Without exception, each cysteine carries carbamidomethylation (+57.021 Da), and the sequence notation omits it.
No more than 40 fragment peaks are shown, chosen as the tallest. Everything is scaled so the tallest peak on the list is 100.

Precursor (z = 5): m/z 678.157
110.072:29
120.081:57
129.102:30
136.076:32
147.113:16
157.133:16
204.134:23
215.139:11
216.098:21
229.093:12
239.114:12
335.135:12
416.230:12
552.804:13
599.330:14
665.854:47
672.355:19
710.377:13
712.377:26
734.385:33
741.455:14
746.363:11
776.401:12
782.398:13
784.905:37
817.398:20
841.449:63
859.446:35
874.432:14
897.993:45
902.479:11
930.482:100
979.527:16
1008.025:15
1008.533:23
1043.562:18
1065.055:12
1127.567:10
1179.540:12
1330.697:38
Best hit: LGIHGYAFAITNNGYILTHPELRPLYEEGK (0.99)
Modified residues: none
Formula: C157H236N40O44
Theoretical neutral mass: 3385.7459 Da
Bond coverage: 15 of 29
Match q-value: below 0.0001
From protein: Voltage-dependent calcium channel subunit alpha-2/delta-3 (Cacna2d3, Q9Z1L5)
Location: 518-547
Taxon: Mus musculus
Precursor neutral mass: 3385.749 Da
Stretches of unproven order: L1-A7, T11-N12, P20-E21, L22-E28
Matched peaks:
  930.48 b9
  841.45 y14++
  120.08 F immonium
  665.85 y11++
  897.99 y15++
  1330.70 y11
  784.91 y13++
  859.45 b8
  734.39 y12++
  136.08 Y immonium
  129.10 y1-H2O
  110.07 H immonium
  712.38 b7
  204.13 y2
  1008.53 y17++ isotope
  216.10 internal-TN
  817.40 y7-H2O
  672.36 y17+++
  1043.56 b10
  147.11 y1
  979.53 y16++
  1008.03 y17++
  552.80 y9++
  710.38 y18+++
  776.40 y13-NH3++
  229.09 internal-NN
  1065.06 y18++
  335.14 internal-NGY
  239.11 internal-TH
  215.14 internal-IT

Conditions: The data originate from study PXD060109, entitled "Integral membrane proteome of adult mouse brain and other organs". The sample was sourced from Mus musculus. Conditions of this sample: genotype: wild type; material: forebrain; extract: integral membrane fraction (carbonate-extracted); time: adult. Protease used: trypsin.